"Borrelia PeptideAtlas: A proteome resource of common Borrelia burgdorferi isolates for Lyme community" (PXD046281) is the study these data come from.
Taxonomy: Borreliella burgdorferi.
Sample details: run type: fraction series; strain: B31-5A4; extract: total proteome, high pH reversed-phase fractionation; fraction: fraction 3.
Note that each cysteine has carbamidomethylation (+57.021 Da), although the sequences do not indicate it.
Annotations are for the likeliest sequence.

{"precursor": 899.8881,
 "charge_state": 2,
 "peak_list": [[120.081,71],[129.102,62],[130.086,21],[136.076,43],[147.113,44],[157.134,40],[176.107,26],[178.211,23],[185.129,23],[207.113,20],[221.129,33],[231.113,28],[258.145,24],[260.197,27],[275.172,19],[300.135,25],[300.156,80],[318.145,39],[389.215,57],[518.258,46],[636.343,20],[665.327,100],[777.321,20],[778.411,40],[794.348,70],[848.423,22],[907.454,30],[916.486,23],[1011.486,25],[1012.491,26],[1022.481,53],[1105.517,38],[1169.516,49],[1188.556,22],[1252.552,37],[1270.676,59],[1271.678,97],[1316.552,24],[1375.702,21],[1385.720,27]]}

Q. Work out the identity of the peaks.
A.
665.33 y5
120.08 immonium F
129.10 y1-H2O
389.22 y3
1022.48 y8
1169.52 y9
518.26 y4
147.11 y1
778.41 y6
318.15 b3-H2O
1105.52 y9-CH4SO
1252.55 y10-CH4SO
221.13 a2
907.45 y7
231.11 b2-H2O
258.15 y2-NH3
1316.55 y10
130.09 y1-NH3
275.17 y2

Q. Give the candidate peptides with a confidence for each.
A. FTSFM[Oxidation]M[Oxidation]DEIFENQK
Chance of being right: 99%

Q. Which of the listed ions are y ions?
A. y1, y2, y3, y4, y5, y6, y7, y8, y9 and y10.

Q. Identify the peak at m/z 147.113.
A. At m/z 147.113 the ion is y1, which denotes the last residue (K), charge 1+.

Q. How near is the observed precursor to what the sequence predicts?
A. Theory gives m/z 899.8868; the error is then +1.5 ppm.